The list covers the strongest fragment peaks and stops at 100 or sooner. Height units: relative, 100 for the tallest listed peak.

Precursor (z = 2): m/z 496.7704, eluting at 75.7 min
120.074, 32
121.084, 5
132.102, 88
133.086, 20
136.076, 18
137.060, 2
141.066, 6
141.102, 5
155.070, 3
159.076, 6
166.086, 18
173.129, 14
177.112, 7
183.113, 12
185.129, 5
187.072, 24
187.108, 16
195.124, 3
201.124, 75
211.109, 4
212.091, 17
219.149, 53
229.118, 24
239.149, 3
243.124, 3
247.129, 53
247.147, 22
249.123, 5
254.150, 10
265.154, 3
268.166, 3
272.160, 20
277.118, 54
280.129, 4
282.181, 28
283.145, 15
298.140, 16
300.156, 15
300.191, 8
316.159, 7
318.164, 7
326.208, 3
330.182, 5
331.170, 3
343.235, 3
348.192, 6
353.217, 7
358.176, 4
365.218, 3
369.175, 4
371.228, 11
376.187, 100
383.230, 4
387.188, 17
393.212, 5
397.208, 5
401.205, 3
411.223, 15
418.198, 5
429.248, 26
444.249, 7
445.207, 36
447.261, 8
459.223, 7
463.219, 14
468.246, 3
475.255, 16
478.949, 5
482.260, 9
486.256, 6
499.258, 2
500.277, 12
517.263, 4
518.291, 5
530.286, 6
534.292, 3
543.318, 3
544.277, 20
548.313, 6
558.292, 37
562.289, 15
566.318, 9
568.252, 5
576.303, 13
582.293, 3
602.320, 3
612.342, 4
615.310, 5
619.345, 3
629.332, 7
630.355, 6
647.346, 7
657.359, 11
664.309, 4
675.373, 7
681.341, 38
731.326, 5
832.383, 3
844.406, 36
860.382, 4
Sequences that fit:
- VFEVSLADL (very strong)
Elemental formula: C46H73N9O15 | Precursor mass error: +3.7 ppm | Explained intensity: 42% | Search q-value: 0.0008 | Organism: Homo sapiens | Order taken from the database: V1-F2
Interpreted peaks: 132.102 [y1] | 219.149 [a2] | 229.118 [y2-H2O] | 247.129 [y2] | 247.147 [b2] | 254.150 [internal-SLA-H2O] | 272.160 [internal-SLA] | 282.181 [internal-VSL-H2O] | 300.156 [y3-H2O] | 300.191 [internal-VSL] | 318.164 [y3] | 348.192 [a3] | 358.176 [b3-H2O] | 371.228 [internal-VSLA] | 376.187 [b3] | 387.188 [internal-SLAD] | 447.261 [a4] | 463.219 [internal-FEVS] | 475.255 [b4] | 500.277 [y5-H2O] | 534.292 [a5] | 544.277 [b5-H2O] | 562.289 [b5] | 657.359 [b6-H2O] | 675.373 [b6]

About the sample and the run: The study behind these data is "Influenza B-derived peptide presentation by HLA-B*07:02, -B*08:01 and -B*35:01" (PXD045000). The sample was taken from Homo sapiens. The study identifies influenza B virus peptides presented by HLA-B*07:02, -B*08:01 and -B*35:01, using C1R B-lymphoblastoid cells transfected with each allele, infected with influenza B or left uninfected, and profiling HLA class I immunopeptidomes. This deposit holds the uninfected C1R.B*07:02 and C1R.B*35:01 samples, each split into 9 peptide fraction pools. The sample: strain: C1R.B*35:01; material: B-lymphoblastoid cells; genotype: transfected with HLA-B*35:01; treatment: uninfected; extract: HLA class I peptides immunopurified with W6/32 antibody; fraction: pool 9. Take into account that no protease digestion was applied to these peptides. The mass spectrometer was Q Exactive.